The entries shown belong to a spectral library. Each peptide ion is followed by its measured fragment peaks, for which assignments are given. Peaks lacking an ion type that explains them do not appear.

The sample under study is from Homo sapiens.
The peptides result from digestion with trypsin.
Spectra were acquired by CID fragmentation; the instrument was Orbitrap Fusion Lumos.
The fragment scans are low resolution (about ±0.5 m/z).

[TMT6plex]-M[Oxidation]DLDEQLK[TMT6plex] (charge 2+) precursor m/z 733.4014
376.2 / 36 "y1"
492.3 / 28 "b2"
617.4 / 29 "y3"
724.4 / 45 "precursor-H2O(2+)"
746.4 / 100 "y4"
974.5 / 69 "y6"
1090.5 / 27 "b7"
Posterior probability: 99%